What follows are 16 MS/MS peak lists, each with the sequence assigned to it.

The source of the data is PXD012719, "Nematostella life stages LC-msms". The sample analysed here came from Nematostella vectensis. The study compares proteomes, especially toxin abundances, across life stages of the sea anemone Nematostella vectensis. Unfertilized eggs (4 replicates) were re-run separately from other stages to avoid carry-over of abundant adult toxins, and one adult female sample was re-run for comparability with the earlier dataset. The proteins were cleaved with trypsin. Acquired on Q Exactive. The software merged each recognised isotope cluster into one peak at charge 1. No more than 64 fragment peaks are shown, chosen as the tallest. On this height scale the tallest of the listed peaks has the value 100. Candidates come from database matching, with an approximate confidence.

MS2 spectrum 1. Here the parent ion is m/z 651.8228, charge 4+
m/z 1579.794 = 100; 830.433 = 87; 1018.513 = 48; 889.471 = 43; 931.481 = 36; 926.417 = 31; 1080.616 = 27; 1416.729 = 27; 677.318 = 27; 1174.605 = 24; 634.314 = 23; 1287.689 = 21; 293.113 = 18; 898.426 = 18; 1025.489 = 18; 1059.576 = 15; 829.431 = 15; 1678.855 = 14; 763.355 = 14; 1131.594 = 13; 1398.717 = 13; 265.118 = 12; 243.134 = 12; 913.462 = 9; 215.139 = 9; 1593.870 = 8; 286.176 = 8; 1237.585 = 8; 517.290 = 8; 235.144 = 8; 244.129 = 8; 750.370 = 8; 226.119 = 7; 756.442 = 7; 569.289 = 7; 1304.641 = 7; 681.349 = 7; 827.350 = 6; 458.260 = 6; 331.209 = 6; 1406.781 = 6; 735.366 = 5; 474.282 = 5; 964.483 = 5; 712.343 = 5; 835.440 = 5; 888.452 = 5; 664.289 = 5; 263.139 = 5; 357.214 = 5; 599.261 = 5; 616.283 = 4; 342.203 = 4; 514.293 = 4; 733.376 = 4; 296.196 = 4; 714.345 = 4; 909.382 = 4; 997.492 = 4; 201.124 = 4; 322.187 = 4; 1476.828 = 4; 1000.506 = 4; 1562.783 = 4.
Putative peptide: VKNC[+57.0215]GGFYVYELDKTPVC[+57.0215]WLR [99%]
Mods: carbamidomethylation on C4 and carbamidomethylation on C18
Calculated monoisotopic mass: 2603.2665 Da
Intensity explained: 62%
Labelled peaks:
int. EL-CO 215.139
int. YV-CO 235.144
int. EL 243.134
int. DK 244.129
int. YV 263.139
int. YE-CO 265.118
int. YE 293.113
int. LDK 357.214
int. LDKT 458.260
y3 474.282
b6-NH3 599.261
b6 616.283
y4 634.314
y5 733.376
b7 763.355
y6 830.433
a8 898.426
y7-H2O 913.462
b8 926.417
y7 931.481
a9 997.492
b9 1025.489
y8 1059.576
y9 1174.605
y10 1287.689
y11-H2O 1398.717
y11 1416.729
y12 1579.794
y13 1678.855

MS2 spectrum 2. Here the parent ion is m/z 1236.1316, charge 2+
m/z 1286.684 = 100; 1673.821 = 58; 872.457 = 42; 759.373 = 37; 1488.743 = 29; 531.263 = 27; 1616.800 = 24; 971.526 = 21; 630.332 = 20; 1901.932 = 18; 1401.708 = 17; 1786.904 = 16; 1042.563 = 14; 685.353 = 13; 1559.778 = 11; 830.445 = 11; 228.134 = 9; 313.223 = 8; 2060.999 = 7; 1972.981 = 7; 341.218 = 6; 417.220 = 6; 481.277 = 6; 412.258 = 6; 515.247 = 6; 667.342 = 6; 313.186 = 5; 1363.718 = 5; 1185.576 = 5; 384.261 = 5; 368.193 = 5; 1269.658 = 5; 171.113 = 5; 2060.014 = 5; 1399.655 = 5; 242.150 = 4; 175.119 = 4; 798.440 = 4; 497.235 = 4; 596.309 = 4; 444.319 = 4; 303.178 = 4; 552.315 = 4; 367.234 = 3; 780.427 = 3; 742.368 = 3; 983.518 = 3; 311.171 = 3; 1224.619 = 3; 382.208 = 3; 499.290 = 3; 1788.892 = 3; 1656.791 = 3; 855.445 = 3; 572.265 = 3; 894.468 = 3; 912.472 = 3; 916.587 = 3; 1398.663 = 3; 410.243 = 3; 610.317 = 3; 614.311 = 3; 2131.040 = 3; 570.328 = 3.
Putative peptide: AVGLASADLGGASDPFAVIEVNNQR [99%]
Mods: none
Calculated monoisotopic mass: 2470.2452 Da
Intensity explained: 86%
Protein: C2 domain-containing protein (NEMVEDRAFT_v1g91324, A7RS41)
Labelled peaks:
b2 171.113
y1 175.119
b3 228.134
int. GLA 242.150
y2 303.178
a4 313.223
b4 341.218
a5 384.261
b5 412.258
y3 417.220
b6-H2O 481.277
b6 499.290
y4 531.263
b7-H2O 552.315
b7 570.328
y5 630.332
b8-H2O 667.342
b8 685.353
y6 759.373
b9-H2O 780.427
b9 798.440
y7 872.457
b11-H2O 894.468
b11 912.472
y8 971.526
b12 983.518
y9 1042.563
b14 1185.576
y11-NH3 1269.658
y11 1286.684
y12 1401.708
y13 1488.743
y14 1559.778
y15 1616.800
y16-NH3 1656.791
y16 1673.821
y17 1786.904
y18 1901.932
y19 1972.981
y20 2060.014
y21 2131.040

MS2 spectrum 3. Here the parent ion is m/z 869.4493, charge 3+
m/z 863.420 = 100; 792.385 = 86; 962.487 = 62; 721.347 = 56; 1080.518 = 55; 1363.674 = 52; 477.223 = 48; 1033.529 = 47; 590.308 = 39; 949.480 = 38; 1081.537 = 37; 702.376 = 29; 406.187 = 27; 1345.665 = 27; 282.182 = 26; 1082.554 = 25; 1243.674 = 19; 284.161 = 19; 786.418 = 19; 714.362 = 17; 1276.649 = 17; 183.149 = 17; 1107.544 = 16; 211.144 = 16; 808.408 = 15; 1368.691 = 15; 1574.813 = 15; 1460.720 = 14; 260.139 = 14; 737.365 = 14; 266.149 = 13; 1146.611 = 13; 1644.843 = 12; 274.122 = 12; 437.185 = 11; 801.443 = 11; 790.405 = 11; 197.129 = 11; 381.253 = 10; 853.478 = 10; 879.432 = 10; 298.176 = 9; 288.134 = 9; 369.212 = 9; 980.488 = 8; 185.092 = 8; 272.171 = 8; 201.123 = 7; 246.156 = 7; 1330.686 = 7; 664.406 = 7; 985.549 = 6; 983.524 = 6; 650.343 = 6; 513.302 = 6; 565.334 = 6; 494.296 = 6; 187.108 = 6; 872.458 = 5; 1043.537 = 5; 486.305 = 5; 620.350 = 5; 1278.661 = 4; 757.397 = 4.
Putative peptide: KGDIVC[+57.0215]LYMPVSPLAVAAMLAC[+57.0215]AR [99%]
Mods: carbamidomethylation on C6 and carbamidomethylation on C22
Calculated monoisotopic mass: 2605.3253 Da
Intensity explained: 74%
Protein: Acetyl-coenzyme A synthetase (NEMVEDRAFT_v1g187737, A7SAZ3)
Labelled peaks:
int. PL-CO 183.149
int. SP 185.092
int. VS 187.108
int. PV 197.129
int. PL 211.144
y2 246.156
int. PVS-H2O 266.149
int. C[+57.0215]L 274.122
int. PLA 282.182
int. PVS 284.161
int. SPL 298.176
int. SPLA 369.212
y3 406.187
int. C[+57.0215]LY 437.185
y4 477.223
int. PVSPL 494.296
b5 513.302
int. PVSPLA 565.334
y5 590.308
y6 721.347
b7 786.418
y7 792.385
y8 863.420
b16++ 872.458
b8 949.480
y9 962.487
y10 1033.529
b9 1080.518
y11 1146.611
y12 1243.674
b11 1276.649
y13 1330.686
b12-H2O 1345.665
b12 1363.674
b13 1460.720
b15 1644.843

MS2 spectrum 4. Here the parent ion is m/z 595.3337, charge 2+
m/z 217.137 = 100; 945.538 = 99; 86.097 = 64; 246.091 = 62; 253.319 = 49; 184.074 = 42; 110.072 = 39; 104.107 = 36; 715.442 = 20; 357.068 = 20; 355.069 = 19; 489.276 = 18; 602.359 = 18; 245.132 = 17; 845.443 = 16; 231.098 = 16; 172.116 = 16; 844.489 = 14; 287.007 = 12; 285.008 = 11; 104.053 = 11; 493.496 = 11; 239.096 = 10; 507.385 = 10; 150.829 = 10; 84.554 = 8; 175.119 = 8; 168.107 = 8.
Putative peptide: MITEIITNVR [99%]
Mods: none
Calculated monoisotopic mass: 1188.6536 Da
Intensity explained: 50%
Protein: Vitellogenin (NEMVEDRAFT_v1g205229, A7S177)
Labelled peaks:
Imm-L/I 86.097
Imm-M 104.053
y1 175.119
a2 217.137
int. TE 231.098
b2 245.132
y4 489.276
y5 602.359
y6 715.442
y7 844.489
y8 945.538

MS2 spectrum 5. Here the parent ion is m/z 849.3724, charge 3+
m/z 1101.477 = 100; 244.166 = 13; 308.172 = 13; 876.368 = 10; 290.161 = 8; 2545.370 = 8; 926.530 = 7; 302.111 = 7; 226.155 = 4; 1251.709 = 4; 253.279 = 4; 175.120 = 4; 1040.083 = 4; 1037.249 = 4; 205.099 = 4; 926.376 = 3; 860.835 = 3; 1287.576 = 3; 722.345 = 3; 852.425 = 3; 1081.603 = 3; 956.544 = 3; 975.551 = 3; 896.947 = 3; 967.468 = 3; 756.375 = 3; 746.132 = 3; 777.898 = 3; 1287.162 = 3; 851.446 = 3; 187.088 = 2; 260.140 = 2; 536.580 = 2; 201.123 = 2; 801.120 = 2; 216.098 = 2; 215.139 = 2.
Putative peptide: WDYFVFSQWWPQSQC[+57.0215]YYR [90%]
Mods: carbamidomethylation on C15
Calculated monoisotopic mass: 2545.0950 Da
Intensity explained: 50%
Labelled peaks:
y1 175.120
int. SQ 216.098
b2 302.111
y6 876.368
y8 1101.477
y9 1287.576

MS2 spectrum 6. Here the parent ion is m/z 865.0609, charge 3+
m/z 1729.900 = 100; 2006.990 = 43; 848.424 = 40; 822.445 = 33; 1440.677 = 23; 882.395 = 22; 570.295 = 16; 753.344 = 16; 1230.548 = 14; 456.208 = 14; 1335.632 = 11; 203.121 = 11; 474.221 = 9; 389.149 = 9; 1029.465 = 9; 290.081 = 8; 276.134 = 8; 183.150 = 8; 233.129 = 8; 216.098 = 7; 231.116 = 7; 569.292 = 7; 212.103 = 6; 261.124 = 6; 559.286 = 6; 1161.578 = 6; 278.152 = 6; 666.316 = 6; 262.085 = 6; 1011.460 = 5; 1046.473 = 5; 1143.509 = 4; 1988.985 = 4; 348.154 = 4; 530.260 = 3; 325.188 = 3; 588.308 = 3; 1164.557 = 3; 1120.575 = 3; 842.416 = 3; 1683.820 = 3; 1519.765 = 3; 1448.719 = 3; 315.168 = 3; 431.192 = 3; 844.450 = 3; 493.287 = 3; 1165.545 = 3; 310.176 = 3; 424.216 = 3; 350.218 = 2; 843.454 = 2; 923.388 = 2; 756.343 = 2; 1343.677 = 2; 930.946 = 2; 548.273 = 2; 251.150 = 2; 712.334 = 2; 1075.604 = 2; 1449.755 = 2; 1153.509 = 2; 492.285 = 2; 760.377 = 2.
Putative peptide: VMPYSTVC[+57.0215]NTPLSNFESNQNYK [90%]
Mods: carbamidomethylation on C8
Calculated monoisotopic mass: 2592.1625 Da
Intensity explained: 23%
Protein: Isoleucine--tRNA ligase, cytoplasmic (NEMVEDRAFT_v1g168885, A7SCA3)
Labelled peaks:
a2 203.121
b2 231.116
y2 310.176
int. LSN 315.168
int. PYS 348.154
y3 424.216
int. PYSTV 548.273
int. PLSNF 559.286
y5 666.316
y12-NH3++ 712.334
b7-H2O 760.377
y7 882.395
y8-H2O 1011.460
y8 1029.465
y9 1143.509
b10 1153.509
y10 1230.548
y12 1440.677

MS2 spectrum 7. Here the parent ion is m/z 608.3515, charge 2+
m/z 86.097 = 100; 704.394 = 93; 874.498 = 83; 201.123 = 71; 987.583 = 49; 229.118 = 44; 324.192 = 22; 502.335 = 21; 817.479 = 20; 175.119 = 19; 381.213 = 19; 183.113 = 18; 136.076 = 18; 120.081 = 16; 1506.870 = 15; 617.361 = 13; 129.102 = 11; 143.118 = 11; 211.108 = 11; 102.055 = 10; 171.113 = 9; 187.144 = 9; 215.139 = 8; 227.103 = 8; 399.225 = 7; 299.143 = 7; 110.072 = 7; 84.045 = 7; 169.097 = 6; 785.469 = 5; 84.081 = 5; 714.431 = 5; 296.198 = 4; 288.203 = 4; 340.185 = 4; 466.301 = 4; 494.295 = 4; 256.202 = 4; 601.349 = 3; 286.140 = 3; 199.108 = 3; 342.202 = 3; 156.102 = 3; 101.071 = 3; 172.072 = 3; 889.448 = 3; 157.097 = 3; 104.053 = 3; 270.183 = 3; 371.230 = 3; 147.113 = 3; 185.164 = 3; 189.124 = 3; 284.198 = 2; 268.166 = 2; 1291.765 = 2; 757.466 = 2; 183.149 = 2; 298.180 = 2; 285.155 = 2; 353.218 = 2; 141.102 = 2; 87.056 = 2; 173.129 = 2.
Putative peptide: EVLGISDTLIR [99%]
Mods: none
Calculated monoisotopic mass: 1214.6871 Da
Intensity explained: 77%
Labelled peaks:
Imm-E-H2O 84.045
Imm-L/I 86.097
a1 102.055
int. LG-CO 143.118
int. LG 171.113
y1 175.119
int. TL-CO 187.144
a2 201.123
b2-H2O 211.108
int. TL 215.139
b2 229.118
int. VLG 270.183
int. LGI 284.198
y2 288.203
b3-H2O 324.192
b3 342.202
a4 371.230
b4-H2O 381.213
b4 399.225
y9++ 494.295
y4 502.335
y5 617.361
y6 704.394
y7 817.479
y8 874.498
y9 987.583

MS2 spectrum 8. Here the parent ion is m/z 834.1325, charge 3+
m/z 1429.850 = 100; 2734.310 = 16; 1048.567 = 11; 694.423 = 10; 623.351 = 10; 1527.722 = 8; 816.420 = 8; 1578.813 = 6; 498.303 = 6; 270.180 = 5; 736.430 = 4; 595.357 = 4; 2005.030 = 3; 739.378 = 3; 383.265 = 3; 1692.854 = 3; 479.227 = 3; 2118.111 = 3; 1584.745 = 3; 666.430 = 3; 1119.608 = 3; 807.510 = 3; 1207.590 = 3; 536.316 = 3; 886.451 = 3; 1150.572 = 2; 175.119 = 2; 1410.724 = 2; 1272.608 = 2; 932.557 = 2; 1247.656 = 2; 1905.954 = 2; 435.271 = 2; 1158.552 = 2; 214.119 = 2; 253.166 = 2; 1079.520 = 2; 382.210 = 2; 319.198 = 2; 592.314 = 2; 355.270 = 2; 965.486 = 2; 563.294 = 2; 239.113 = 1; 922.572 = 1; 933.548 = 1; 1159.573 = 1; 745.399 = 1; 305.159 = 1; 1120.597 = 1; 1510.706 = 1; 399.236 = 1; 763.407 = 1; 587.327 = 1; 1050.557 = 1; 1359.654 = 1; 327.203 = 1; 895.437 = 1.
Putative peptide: IGVILVNVNPAYQAPEAEYALKK [90%]
Mods: none
Calculated monoisotopic mass: 2499.3737 Da
Intensity explained: 17%
Protein: Medium-chain acyl-CoA ligase ACSF2, mitochondrial (NEMVEDRAFT_v1g237955, A7RFX5)
Labelled peaks:
b3 270.180
a4 355.270
b4 383.265
b9 922.572
y9 1048.567
y19-H2O++ 1050.557
y10 1119.608
y11 1247.656
y12 1410.724
y14 1578.813
y15 1692.854
y17 1905.954
y18 2005.030
y19 2118.111

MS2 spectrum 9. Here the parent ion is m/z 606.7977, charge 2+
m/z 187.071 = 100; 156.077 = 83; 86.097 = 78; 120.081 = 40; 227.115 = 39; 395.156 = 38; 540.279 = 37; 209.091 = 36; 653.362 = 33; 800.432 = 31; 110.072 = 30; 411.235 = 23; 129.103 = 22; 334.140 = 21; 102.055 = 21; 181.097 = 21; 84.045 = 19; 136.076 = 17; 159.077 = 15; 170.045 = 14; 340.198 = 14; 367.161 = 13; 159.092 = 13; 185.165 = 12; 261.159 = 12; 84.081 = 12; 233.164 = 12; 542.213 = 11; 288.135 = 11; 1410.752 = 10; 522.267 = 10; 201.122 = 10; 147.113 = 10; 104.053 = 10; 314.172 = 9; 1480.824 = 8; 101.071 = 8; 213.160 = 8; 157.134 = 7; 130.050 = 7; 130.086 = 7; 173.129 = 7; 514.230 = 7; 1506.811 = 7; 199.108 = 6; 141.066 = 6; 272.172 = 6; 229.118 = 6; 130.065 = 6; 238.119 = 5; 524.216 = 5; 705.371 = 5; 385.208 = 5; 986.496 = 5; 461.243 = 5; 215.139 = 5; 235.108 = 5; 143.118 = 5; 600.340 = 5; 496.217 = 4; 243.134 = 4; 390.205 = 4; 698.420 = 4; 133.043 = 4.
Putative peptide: EPGEFLEALAH [99%]
Mods: none
Calculated monoisotopic mass: 1211.5823 Da
Intensity explained: 70%
Protein: Gelsolin-like domain-containing protein (NEMVEDRAFT_v1g158484, A7RGV0)
Labelled peaks:
Imm-E-H2O 84.045
Imm-L/I 86.097
a1 102.055
Imm-H 110.072
Imm-F 120.081
y1 156.077
int. GE-CO 159.077
int. GE 187.071
a2 199.108
b2-H2O 209.091
int. LE-CO 215.139
y2 227.115
int. FL-CO 233.164
int. LE 243.134
int. FL 261.159
int. LEA 314.172
int. GEF 334.140
y3 340.198
int. EALA 385.208
int. EFL 390.205
b4-H2O 395.156
y4 411.235
int. FLEA 461.243
y5-H2O 522.267
y5 540.279
y6 653.362
y7 800.432

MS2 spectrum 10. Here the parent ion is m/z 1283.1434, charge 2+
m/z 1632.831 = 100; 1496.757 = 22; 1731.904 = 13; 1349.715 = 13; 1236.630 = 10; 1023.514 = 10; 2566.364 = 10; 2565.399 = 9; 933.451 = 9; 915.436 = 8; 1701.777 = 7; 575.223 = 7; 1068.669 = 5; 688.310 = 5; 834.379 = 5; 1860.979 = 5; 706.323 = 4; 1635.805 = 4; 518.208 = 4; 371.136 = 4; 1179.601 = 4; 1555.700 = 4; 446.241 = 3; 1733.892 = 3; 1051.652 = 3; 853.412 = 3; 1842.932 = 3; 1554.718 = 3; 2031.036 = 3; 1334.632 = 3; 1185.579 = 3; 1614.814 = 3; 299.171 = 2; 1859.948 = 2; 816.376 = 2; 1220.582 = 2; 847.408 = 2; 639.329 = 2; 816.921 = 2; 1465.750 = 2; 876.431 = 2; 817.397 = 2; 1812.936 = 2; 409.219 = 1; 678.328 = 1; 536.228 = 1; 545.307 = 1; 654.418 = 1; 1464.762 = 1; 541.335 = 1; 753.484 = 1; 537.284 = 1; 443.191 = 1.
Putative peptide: EMGAFGLQVPADLGGVGLTNTQYAR [90%]
Mods: none
Calculated monoisotopic mass: 2564.2693 Da
Intensity explained: 68%
Protein: Very long-chain specific acyl-CoA dehydrogenase, mitochondrial (NEMVEDRAFT_v1g226991, A7SA87)
Labelled peaks:
int. GLQ 299.171
b4-H2O 371.136
y3 409.219
int. FGLQ 446.241
b5-H2O 518.208
y4 537.284
b6-H2O 575.223
a7 678.328
b7-H2O 688.310
b7 706.323
b8-H2O 816.376
y16++ 816.921
b8 834.379
y7 853.412
b9-H2O 915.436
b9 933.451
y9 1023.514
y11 1179.601
y12 1236.630
y13 1349.715
y14 1464.762
y16-H2O 1614.814
y16 1632.831
y17 1731.904
y18-NH3 1842.932
y18 1859.948

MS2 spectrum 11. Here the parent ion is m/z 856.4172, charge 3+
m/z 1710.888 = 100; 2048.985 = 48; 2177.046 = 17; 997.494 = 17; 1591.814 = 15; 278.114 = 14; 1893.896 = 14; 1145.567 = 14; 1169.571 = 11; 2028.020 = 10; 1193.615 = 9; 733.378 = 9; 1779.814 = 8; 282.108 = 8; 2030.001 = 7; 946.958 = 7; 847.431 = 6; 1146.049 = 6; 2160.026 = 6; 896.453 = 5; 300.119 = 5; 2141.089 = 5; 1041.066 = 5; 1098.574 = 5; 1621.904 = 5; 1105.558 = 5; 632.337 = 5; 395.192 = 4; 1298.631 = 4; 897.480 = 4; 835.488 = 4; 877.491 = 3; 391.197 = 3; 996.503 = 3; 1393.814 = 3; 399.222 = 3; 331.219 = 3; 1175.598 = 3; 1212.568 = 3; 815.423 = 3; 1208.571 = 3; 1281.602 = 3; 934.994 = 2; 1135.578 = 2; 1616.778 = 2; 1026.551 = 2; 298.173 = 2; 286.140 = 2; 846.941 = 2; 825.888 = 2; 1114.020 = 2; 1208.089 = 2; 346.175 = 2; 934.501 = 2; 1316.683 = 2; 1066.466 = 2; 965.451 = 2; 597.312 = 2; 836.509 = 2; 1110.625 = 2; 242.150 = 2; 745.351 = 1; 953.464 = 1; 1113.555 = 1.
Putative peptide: YNLQGVLEEYEAEQGITPSDRR [90%]
Mods: none
Calculated monoisotopic mass: 2566.2300 Da
Intensity explained: 31%
Protein: REST corepressor 3 (NEMVEDRAFT_v1g129837, A7SSF7)
Labelled peaks:
b2 278.114
int. PSD-H2O 282.108
int. TPS 286.140
int. PSD 300.119
y2 331.219
b3 391.197
int. GVLE 399.222
y14++ 825.888
y16++ 946.958
y20++ 1145.567
y15 1779.814
y18 2048.985
y19-NH3 2160.026
y19 2177.046

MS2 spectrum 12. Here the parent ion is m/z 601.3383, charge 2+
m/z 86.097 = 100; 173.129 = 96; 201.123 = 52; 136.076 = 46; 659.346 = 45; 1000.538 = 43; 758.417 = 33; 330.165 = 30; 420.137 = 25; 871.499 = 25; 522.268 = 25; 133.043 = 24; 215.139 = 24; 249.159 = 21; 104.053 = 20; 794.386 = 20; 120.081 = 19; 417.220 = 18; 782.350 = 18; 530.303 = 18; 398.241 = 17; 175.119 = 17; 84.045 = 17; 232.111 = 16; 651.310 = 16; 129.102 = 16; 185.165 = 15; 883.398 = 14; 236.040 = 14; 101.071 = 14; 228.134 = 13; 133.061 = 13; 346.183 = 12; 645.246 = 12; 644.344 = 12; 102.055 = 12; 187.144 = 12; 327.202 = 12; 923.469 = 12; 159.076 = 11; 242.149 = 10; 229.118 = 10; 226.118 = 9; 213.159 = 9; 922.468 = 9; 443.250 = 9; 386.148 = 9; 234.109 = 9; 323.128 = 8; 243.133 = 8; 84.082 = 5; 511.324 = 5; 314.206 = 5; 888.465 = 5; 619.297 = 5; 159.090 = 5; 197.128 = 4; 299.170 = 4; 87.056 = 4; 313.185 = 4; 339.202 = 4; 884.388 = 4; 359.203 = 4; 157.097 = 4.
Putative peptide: TVELVEIAGNR as its M+1 isotope [90%]
Mods: none
Calculated monoisotopic mass: 1199.6510 Da
Intensity explained: 54%
Labelled peaks:
Imm-E-H2O 84.045
Imm-L/I 86.097
Imm-N 87.056
Imm-E 102.055
a2 173.129
y1 175.119
int. LV-CO 185.165
b2 201.123
int. LV 213.159
int. EL-CO 215.139
int. VE 229.118
int. IAG 242.149
int. EL 243.133
b3 330.165
y3 346.183
y4 417.220
b4 443.250
y5 530.303
y6 659.346
y7 758.417
y8 871.499
y9 1000.538

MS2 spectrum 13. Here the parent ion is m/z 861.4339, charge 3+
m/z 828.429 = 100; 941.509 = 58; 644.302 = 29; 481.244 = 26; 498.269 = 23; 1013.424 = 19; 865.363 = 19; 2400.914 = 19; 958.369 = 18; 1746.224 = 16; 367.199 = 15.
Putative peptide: MGTNLMYMAPGFITLIAIYNYGK [90%]
Mods: none
Calculated monoisotopic mass: 2581.2783 Da
Intensity explained: 72%
Protein: Cytochrome b-c1 complex subunit 8 (NEMVEDRAFT_v1g236959, A7S636)
Labelled peaks:
y3 367.199
y4 481.244
y5 644.302
y7 828.429
y8 941.509
b9 1013.424

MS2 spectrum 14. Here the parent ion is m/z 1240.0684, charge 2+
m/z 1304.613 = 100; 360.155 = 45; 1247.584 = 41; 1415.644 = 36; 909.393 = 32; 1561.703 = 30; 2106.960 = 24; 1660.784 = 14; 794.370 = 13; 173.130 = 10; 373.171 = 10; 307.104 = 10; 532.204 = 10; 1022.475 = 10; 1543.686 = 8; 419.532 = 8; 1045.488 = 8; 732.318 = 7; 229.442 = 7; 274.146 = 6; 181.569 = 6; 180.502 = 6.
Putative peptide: TVGDPFDSVEQGPQIDQEQFDK [90%]
Mods: none
Calculated monoisotopic mass: 2478.1187 Da
Intensity explained: 87%
Protein: Aldehyde dehydrogenase domain-containing protein (NEMVEDRAFT_v1g181421, A7RSB4)
Labelled peaks:
a2 173.130
int. DPF 360.155
b4 373.171
b7 732.318
y6 794.370
y7 909.393
y8 1022.475
y10 1247.584
y11 1304.613
y12-NH3 1415.644
y13-H2O 1543.686
y13 1561.703
y14 1660.784
y18 2106.960

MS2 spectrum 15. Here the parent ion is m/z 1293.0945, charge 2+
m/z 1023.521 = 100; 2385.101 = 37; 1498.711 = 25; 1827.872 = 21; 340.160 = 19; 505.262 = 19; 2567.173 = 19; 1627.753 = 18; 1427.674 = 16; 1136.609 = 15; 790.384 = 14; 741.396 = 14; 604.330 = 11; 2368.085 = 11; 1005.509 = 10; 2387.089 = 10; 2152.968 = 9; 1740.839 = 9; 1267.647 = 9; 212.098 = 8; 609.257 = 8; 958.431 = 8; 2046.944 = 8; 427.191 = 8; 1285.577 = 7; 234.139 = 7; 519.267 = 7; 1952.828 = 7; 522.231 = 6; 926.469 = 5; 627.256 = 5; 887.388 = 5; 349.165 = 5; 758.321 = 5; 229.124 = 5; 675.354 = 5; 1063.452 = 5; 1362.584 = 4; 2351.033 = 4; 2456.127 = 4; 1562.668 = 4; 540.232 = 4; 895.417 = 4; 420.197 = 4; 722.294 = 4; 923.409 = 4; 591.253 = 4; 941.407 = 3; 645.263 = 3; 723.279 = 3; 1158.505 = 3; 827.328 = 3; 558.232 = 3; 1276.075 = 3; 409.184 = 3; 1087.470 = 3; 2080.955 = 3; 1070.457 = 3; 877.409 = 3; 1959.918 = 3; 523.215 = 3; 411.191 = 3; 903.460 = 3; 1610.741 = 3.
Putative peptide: EAPNQSMSLEAC[+57.0215]MLPGQHVGVDSK [99%]
Mods: carbamidomethylation on C12
Calculated monoisotopic mass: 2584.1720 Da
Intensity explained: 71%
Protein: Tudor domain-containing protein (NEMVEDRAFT_v1g248107, A7SYL7)
Labelled peaks:
int. PNQ 340.160
int. PGQH 420.197
int. PNQS 427.191
y5 505.262
int. PGQHV 519.267
b5-H2O 522.231
b5-NH3 523.215
int. PNQSM 558.232
y6 604.330
b6-H2O 609.257
int. PNQSMS 645.263
y7 741.396
b7 758.321
b8-H2O 827.328
y9 926.469
b9-NH3 941.407
b9 958.431
y10-H2O 1005.509
y10 1023.521
b10-NH3 1070.457
b10 1087.470
y11 1136.609
b11 1158.505
y12 1267.647
y13 1427.674
y14 1498.711
b14 1562.668
y15-NH3 1610.741
y15 1627.753
y16 1740.839
y17 1827.872
y22-NH3 2368.085
y22 2385.101
y23 2456.127

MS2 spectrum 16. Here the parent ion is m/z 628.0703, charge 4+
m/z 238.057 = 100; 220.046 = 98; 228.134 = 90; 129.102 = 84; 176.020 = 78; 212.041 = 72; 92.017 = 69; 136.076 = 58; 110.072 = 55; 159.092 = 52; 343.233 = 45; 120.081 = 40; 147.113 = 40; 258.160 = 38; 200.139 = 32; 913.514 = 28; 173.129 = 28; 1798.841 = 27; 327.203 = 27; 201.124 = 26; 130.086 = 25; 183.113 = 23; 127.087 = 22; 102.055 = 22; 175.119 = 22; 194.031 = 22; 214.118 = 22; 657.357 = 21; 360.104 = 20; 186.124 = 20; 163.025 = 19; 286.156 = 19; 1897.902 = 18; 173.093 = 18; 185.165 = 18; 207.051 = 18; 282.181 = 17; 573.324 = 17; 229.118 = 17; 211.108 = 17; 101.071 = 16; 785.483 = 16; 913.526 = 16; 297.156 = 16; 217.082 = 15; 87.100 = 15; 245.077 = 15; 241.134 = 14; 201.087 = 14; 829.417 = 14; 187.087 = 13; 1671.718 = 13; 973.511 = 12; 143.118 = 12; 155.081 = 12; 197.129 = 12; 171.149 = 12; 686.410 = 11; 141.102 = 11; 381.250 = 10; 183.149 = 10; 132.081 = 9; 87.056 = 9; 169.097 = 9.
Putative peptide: LNVVWVDAESLEKESQHSDPVK [90%]
Mods: none
Calculated monoisotopic mass: 2508.2496 Da
Intensity explained: 31%
Protein: CTP synthase (NEMVEDRAFT_v1g239752, A7RPD3)
Labelled peaks:
Imm-N 87.056
Imm-Q 101.071
Imm-E 102.055
Imm-H 110.072
y1-H2O 129.102
y1-NH3 130.086
y1 147.113
Imm-W 159.092
a2 200.139
b2-NH3 211.108
b2 228.134
b3 327.203
y3 343.233
y16 1798.841
y17 1897.902